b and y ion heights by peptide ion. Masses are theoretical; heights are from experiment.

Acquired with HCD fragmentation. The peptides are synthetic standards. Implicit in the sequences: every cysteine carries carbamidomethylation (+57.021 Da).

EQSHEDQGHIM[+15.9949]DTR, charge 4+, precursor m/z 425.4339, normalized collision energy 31
175.119 ... 0.037 (y1)
258.108 ... 0.004 (b2)
276.167 ... 1.000 (y2)
306.125 ... 0.039 (b5(2+))
326.160 ... 0.041 (y5(2+))
391.194 ... 0.140 (y3)
394.690 ... 0.047 (y6(2+))
423.200 ... 0.104 (y7(2+))
452.198 ... 0.115 (y11(3+))
481.209 ... 0.180 (y12(3+))
482.199 ... 0.008 (b4)
487.230 ... 0.040 (y8(2+))
538.229 ... 0.158 (y4)
544.743 ... 0.059 (y9(2+))
609.264 ... 0.102 (y10(2+))
651.313 ... 0.124 (y5)
677.794 ... 0.007 (y11(2+))
788.372 ... 0.006 (y6)
845.393 ... 0.018 (y7)

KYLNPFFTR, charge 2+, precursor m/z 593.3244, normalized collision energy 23
175.119 ... 0.073 (y1)
276.167 ... 0.039 (y2)
292.166 ... 0.241 (b2)
334.182 ... 0.022 (y5(2+))
391.203 ... 0.047 (y6(2+))
405.250 ... 0.180 (b3)
423.235 ... 0.027 (y3)
519.293 ... 0.109 (b4)
529.277 ... 0.052 (y8(2+))
570.303 ... 0.045 (y4)
667.356 ... 0.922 (y5)
781.399 ... 0.558 (y6)
894.483 ... 1.000 (y7)
910.482 ... 0.024 (b7)
1011.530 ... 0.029 (b8)
1057.547 ... 0.965 (y8)

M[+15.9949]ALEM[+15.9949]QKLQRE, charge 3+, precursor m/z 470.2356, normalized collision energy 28
148.060 ... 0.026 (y1)
219.080 ... 0.191 (b2)
273.156 ... 0.031 (y4(2+))
304.162 ... 0.061 (y2)
332.164 ... 0.097 (b3)
337.203 ... 0.047 (y5(2+))
401.233 ... 0.052 (y6(2+))
432.220 ... 0.198 (y3)
461.206 ... 0.025 (b4)
474.750 ... 0.312 (y7(2+))
539.271 ... 0.798 (y8(2+))
545.304 ... 0.332 (y4)
595.814 ... 1.000 (y9(2+))
631.323 ... 0.548 (b10(2+))
631.332 ... 0.548 (y10(2+))
673.399 ... 0.069 (y5)
801.458 ... 0.041 (y6)
948.493 ... 0.013 (y7)

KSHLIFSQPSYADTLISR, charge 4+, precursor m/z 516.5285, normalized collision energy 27
175.119 ... 0.241 (y1)
244.663 ... 0.064 (y4(2+))
262.151 ... 0.292 (y2)
363.719 ... 0.074 (b6(2+))
375.235 ... 1.000 (y3)
375.873 ... 0.070 (b10(3+))
469.751 ... 0.196 (y8(2+))
471.264 ... 0.389 (b8(2+))
488.319 ... 0.390 (y4)
561.793 ... 0.052 (y10(2+))
563.306 ... 0.230 (b10(2+))
579.361 ... 0.166 (b5)
589.367 ... 0.185 (y5)
601.321 ... 0.055 (b16(3+))
630.332 ... 0.104 (b17(3+))
644.838 ... 0.438 (b11(2+))
669.338 ... 0.074 (y12(2+))
680.356 ... 0.139 (b12(2+))
704.394 ... 0.470 (y6)
726.430 ... 0.061 (b6)
737.870 ... 0.344 (b13(2+))
775.431 ... 0.277 (y7)
788.394 ... 0.205 (b14(2+))
938.494 ... 0.175 (y8)
941.520 ... 0.215 (b8)

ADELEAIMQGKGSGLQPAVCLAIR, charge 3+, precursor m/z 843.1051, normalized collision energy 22
175.119 ... 0.048 (y1)
187.071 ... 0.026 (b2)
316.114 ... 0.097 (b3)
429.198 ... 0.084 (b4)
450.260 ... 0.548 (y8(2+))
514.289 ... 0.080 (y9(2+))
558.241 ... 0.083 (b5)
629.278 ... 0.170 (b6)
632.355 ... 0.080 (y5)
671.369 ... 0.037 (y13(2+))
694.330 ... 0.042 (b14(2+))
731.423 ... 0.058 (y6)
742.362 ... 0.290 (b7)
750.872 ... 0.086 (b15(2+))
763.927 ... 0.190 (y15(2+))
814.901 ... 0.415 (b16(2+))
827.956 ... 0.149 (y16(2+))
873.402 ... 0.082 (b8)
893.477 ... 0.329 (y17(2+))
898.946 ... 0.047 (b18(2+))
899.513 ... 1.000 (y8)
950.019 ... 0.149 (y18(2+))
985.537 ... 0.120 (y19(2+))
1027.572 ... 0.152 (y9)
1050.059 ... 0.101 (y20(2+))
1500.736 ... 0.069 (b15)
1628.795 ... 0.060 (b16)

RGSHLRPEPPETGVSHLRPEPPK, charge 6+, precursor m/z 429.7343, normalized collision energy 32
147.113 ... 0.140 (y1)
171.113 ... 0.025 (y3(2+))
219.614 ... 0.053 (b4(2+))
244.166 ... 0.156 (y2)
268.824 ... 0.045 (b7(3+))
311.839 ... 0.342 (b8(3+))
325.191 ... 0.051 (y8(3+))
341.218 ... 0.256 (y3)
344.190 ... 0.525 (b9(3+))
354.201 ... 0.144 (y9(3+))
354.207 ... 0.144 (b6(2+))
402.733 ... 0.028 (b7(2+))
418.753 ... 0.069 (y7(2+))
438.221 ... 0.064 (b4)
467.254 ... 1.000 (b8(2+))
487.283 ... 0.073 (y8(2+))
515.279 ... 0.041 (y14(3+))
515.781 ... 0.392 (b9(2+))
530.799 ... 0.198 (y9(2+))
551.305 ... 0.031 (b5)
608.844 ... 0.112 (y11(2+))
628.828 ... 0.181 (b11(2+))
659.367 ... 0.094 (y12(2+))
707.863 ... 0.081 (b13(2+))
723.889 ... 0.047 (y13(2+))
836.499 ... 0.034 (y7)

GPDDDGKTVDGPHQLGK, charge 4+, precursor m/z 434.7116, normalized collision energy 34
147.113 ... 0.475 (y1)
155.081 ... 0.491 (b2)
204.134 ... 0.438 (y2)
270.108 ... 0.230 (b3)
291.672 ... 0.158 (y5(2+))
340.198 ... 0.226 (y6(2+))
368.709 ... 1.000 (y7(2+))
412.895 ... 0.317 (y12(3+))
426.222 ... 0.686 (y8(2+))
451.237 ... 0.393 (y13(3+))
475.756 ... 0.452 (y9(2+))
489.579 ... 0.392 (y14(3+))
526.280 ... 0.561 (y10(2+))
527.922 ... 0.798 (y15(3+))
560.273 ... 0.252 (y16(3+))
582.336 ... 0.226 (y5)
590.328 ... 0.208 (y11(2+))
618.838 ... 0.267 (y12(2+))
676.352 ... 0.442 (y13(2+))
736.410 ... 0.285 (y7)
851.437 ... 0.550 (y8)

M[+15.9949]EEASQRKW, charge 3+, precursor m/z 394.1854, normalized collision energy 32
205.097 ... 0.426 (y1)
245.150 ... 0.044 (y3(2+))
277.085 ... 0.090 (b2)
309.180 ... 0.127 (y4(2+))
333.192 ... 0.099 (y2)
352.696 ... 0.887 (y5(2+))
388.214 ... 0.934 (y6(2+))
406.128 ... 0.055 (b3)
452.735 ... 0.260 (y7(2+))
489.293 ... 0.449 (y3)
517.257 ... 0.084 (y8(2+))
617.352 ... 0.470 (y4)
704.384 ... 1.000 (y5)
775.421 ... 0.503 (y6)
904.464 ... 0.029 (y7)

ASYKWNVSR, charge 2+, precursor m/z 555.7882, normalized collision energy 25
159.076 ... 0.048 (b2)
175.119 ... 0.113 (y1)
262.151 ... 0.078 (y2)
322.140 ... 0.027 (b3)
361.219 ... 0.044 (y3)
395.222 ... 0.247 (y6(2+))
450.235 ... 0.074 (b4)
475.262 ... 0.285 (y4)
476.754 ... 0.425 (y7(2+))
520.270 ... 0.208 (y8(2+))
636.314 ... 0.092 (b5)
661.342 ... 1.000 (y5)
789.437 ... 0.261 (y6)
849.425 ... 0.049 (b7)
936.457 ... 0.026 (b8)
952.500 ... 0.103 (y7)

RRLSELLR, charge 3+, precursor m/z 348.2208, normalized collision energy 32
157.108 ... 0.184 (b2(2+))
175.119 ... 0.852 (y1)
201.147 ... 0.024 (y3(2+))
257.166 ... 0.053 (b4(2+))
288.203 ... 0.614 (y2)
321.688 ... 1.000 (b5(2+))
378.230 ... 0.410 (b6(2+))
401.287 ... 0.727 (y3)
434.772 ... 0.128 (b7(2+))
443.777 ... 0.275 (y7(2+))
530.330 ... 0.318 (y4)
617.362 ... 0.331 (y5)
642.368 ... 0.056 (b5)
730.446 ... 0.142 (y6)
755.452 ... 0.057 (b6)

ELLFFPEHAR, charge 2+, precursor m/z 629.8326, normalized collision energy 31
175.119 ... 0.043 (y1)
243.134 ... 0.515 (b2)
246.156 ... 0.029 (y2)
305.159 ... 0.135 (y5(2+))
356.218 ... 0.202 (b3)
378.693 ... 0.126 (y6(2+))
383.215 ... 0.095 (y3)
452.227 ... 0.045 (y7(2+))
503.286 ... 0.035 (b4)
508.769 ... 0.052 (y8(2+))
512.258 ... 0.038 (y4)
565.311 ... 0.012 (y9(2+))
609.310 ... 1.000 (y5)
650.355 ... 0.008 (b5)
756.379 ... 0.578 (y6)
903.447 ... 0.551 (y7)
1013.509 ... 0.002 (b8)
1016.531 ... 0.227 (y8)
1129.615 ... 0.002 (y9)